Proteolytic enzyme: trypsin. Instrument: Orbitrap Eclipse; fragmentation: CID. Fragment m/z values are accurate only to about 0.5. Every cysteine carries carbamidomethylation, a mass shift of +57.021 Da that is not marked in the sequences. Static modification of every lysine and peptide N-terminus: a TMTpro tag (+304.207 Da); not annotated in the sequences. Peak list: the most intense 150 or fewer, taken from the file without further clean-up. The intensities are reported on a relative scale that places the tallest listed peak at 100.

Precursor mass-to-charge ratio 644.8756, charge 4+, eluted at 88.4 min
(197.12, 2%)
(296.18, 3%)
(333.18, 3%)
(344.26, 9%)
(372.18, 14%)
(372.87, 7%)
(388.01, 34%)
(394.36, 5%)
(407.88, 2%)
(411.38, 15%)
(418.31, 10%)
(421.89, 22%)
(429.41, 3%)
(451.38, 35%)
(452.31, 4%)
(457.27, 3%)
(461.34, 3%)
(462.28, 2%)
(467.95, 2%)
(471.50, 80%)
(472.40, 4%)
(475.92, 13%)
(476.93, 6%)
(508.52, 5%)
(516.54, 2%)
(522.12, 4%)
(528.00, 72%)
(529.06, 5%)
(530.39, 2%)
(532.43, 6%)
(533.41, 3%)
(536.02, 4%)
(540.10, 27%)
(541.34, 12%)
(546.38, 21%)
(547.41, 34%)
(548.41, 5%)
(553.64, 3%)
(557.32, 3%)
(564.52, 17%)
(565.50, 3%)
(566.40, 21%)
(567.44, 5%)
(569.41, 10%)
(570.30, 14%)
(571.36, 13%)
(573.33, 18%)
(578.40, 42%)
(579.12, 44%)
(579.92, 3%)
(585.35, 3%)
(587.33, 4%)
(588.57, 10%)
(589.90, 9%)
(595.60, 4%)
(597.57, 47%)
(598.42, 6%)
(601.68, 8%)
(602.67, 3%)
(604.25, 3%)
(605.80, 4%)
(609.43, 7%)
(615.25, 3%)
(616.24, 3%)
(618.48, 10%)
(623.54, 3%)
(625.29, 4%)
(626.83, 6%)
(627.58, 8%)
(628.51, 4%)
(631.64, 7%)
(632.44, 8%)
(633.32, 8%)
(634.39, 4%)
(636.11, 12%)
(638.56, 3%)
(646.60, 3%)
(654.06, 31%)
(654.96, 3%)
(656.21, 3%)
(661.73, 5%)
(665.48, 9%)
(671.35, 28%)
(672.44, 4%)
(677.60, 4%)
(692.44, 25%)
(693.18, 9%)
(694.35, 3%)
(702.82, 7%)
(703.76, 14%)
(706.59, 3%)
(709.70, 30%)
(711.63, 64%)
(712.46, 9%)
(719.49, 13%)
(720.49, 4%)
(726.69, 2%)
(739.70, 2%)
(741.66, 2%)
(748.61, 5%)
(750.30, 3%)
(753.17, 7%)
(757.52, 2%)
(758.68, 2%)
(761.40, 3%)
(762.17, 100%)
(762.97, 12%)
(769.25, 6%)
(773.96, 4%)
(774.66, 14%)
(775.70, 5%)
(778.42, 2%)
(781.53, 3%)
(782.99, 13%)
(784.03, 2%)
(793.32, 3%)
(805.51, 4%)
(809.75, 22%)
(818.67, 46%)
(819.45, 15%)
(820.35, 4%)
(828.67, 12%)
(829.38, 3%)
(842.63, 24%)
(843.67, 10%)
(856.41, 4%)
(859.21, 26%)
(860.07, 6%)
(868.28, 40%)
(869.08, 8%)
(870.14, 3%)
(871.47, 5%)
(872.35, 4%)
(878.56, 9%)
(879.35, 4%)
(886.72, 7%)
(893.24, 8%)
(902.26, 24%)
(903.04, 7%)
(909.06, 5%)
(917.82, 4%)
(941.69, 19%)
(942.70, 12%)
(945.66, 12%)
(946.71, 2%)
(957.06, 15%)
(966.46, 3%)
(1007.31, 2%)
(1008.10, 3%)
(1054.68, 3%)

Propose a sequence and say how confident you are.
#1 LEVPVVLTDIDQERVDK: 99%

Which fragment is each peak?
411.38: y4(2+) | 418.31: b1 | 451.38: y1 | 452.31: y1+i | 471.50: b6(2+) | 475.92: y5(2+) | 528.00: b7(2+) | 540.10: y6(2+) or y11-H2O(3+) | 547.41: b2 | 566.40: y2 | 567.44: y2+i | 569.41: b8-H2O(2+) | 578.40: b8(2+) | 597.57: y7(2+) | 618.48: a3 | 636.11: b9(2+) | 654.06: y8(2+) | 665.48: y3 | 692.44: b10(2+) | 711.63: y9(2+) | 762.17: y10(2+) | 818.67: y11(2+) | 842.63: b5 | 843.67: b5+i | 859.21: y12-H2O(2+) | 868.28: y12(2+) | 878.56: b13(2+) | 941.69: b6 | 942.70: b6+i

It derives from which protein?
3-hydroxyacyl-CoA dehydrogenase (DEJ46_09185, A0A5P2ALV7), residues 361 to 377 (not unique: other genes encoding it, 5).

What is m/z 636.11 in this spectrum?
m/z 636.11 corresponds to b9(2+), i.e. the first 9 residues (LEVPVVLTD), charge 2+.